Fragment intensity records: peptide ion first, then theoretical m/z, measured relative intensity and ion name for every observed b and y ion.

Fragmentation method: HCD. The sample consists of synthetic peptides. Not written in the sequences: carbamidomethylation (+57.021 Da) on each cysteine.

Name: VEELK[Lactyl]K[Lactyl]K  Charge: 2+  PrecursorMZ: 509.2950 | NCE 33
- 147.113,12 = y1
- 229.118,64 = b2
- 330.718,6 = y4^2
- 347.229,64 = y2
- 358.161,13 = b3
- 471.245,2 = b4
- 547.345,56 = y3
- 660.429,42 = y4
- 671.361,1 = b5
- 789.472,100 = y5
- 918.514,61 = y6

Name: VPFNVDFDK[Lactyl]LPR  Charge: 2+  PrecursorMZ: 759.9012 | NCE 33
- 175.119,16 = y1
- 197.128,31 = b2
- 272.172,25 = y2
- 344.197,5 = b3
- 385.256,8 = y3
- 458.240,21 = b4
- 557.308,3 = b5
- 585.372,40 = y4
- 661.841,1 = y10^2
- 672.335,2 = b6
- 700.399,19 = y5
- 710.367,25 = y11^2
- 819.404,2 = b7
- 847.467,52 = y6
- 962.494,100 = y7
- 1061.563,37 = y8
- 1175.605,78 = y9
- 1322.674,66 = y10
- 1419.727,10 = y11

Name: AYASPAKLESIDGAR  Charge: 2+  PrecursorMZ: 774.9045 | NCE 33
- 175.119,16 = y1
- 235.108,2 = b2
- 246.156,1 = y2
- 303.178,7 = y3
- 374.185,1 = y7^2
- 509.764,3 = b10^2
- 566.306,2 = b11^2
- 618.321,32 = y6
- 689.362,53 = b7
- 1018.520,100 = b10
- 1131.604,57 = b11

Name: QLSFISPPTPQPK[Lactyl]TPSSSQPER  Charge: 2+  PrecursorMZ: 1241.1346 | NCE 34
- 175.119,16 = y1
- 242.150,27 = b2
- 329.182,11 = b3
- 401.214,20 = y3
- 476.250,12 = b4
- 854.929,7 = y15^2
- 887.422,36 = y8
- 903.455,100 = y16^2
- 988.469,9 = y9
- 1285.638,57 = y11
- 1510.750,32 = y13
- 1708.850,13 = y15
- 1805.903,48 = y16
- 1892.935,11 = y17

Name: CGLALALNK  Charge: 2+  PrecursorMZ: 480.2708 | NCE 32
- 147.113,25 = y1
- 218.059,100 = b2
- 261.156,66 = y2
- 279.684,1 = y5^2
- 315.203,1 = y6^2
- 331.143,87 = b3
- 371.745,3 = y7^2
- 374.240,29 = y3
- 402.181,17 = b4
- 445.277,53 = y4
- 515.265,7 = b5
- 558.361,50 = y5
- 586.302,9 = b6
- 629.398,92 = y6
- 699.386,3 = b7
- 742.482,29 = y7
- 799.504,29 = y8
- 813.429,1 = b8

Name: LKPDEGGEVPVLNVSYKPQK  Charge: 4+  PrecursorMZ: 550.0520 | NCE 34
- 147.113,16 = y1
- 242.186,16 = b2
- 275.171,3 = y2
- 332.195,2 = y5^2
- 372.224,71 = y3
- 375.711,6 = y6^2
- 413.701,7 = b8^2
- 424.915,59 = y11^3
- 425.245,49 = y7^2
- 454.266,3 = b4
- 482.267,11 = y8^2
- 500.319,17 = y4
- 511.761,2 = b10^2
- 538.809,29 = y9^2
- 583.309,2 = b5
- 588.343,13 = y10^2
- 636.869,91 = y11^2
- 663.382,19 = y5
- 686.403,4 = y12^2
- 697.352,11 = b7
- 750.414,71 = y6
- 826.394,100 = b8
- 849.483,26 = y7
- 925.463,17 = b9
- 963.526,47 = y8
- 1076.610,51 = y9
- 1175.678,8 = y10
- 1272.731,3 = y11

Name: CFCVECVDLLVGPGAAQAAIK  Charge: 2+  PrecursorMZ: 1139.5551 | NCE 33
- 147.113,18 = y1
- 260.197,13 = y2
- 308.106,27 = b2
- 468.137,43 = b3
- 696.248,9 = b5
- 826.478,30 = y9
- 883.500,100 = y10
- 982.568,30 = y11
- 1095.652,21 = y12
- 1323.763,18 = y14
- 1582.862,13 = y16

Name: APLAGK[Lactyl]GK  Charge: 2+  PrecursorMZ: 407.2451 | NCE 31
- 147.113,18 = y1
- 169.097,46 = b2
- 204.134,10 = y2
- 266.658,1 = y5^2
- 282.181,18 = b3
- 323.200,6 = y6^2
- 334.192,1 = b7^2
- 353.218,7 = b4
- 371.727,100 = y7^2
- 404.250,7 = y3
- 410.240,1 = b5
- 461.272,44 = y4
- 532.309,100 = y5
- 610.356,2 = b6
- 645.393,85 = y6
- 742.446,9 = y7

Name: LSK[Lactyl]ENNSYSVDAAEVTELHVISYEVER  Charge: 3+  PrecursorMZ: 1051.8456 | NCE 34
- 175.119,100 = y1
- 201.123,24 = b2
- 401.239,20 = b3
- 566.293,17 = y9^2
- 695.336,23 = y5
- 782.368,28 = y6
- 895.452,47 = y7
- 994.520,49 = y8
- 1131.579,50 = y9
- 1244.663,29 = y10
- 1312.627,17 = y23^2
- 1474.754,39 = y12

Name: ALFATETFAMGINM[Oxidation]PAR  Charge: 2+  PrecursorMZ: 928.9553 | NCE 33
- 175.119,88 = y1
- 185.128,100 = b2
- 332.197,75 = b3
- 343.209,72 = y3
- 403.234,14 = b4
- 604.287,37 = y5
- 717.371,20 = y6
- 774.393,68 = y7
- 905.433,34 = y8
- 976.470,68 = y9
- 1123.539,52 = y10
- 1224.586,46 = y11
- 1353.629,31 = y12
- 1454.677,33 = y13
- 1525.714,22 = y14

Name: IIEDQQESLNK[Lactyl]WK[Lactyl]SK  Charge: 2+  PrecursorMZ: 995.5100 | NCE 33
- 147.113,42 = y1
- 227.175,68 = b2
- 234.145,46 = y2
- 356.218,15 = b3
- 434.261,100 = y3
- 471.245,16 = b4
- 620.340,85 = y4
- 820.456,41 = y5
- 934.499,82 = y6
- 1047.583,20 = y7
- 1134.615,72 = y8
- 1263.658,66 = y9
- 1370.680,10 = b11
- 1391.717,30 = y10
- 1634.802,13 = y12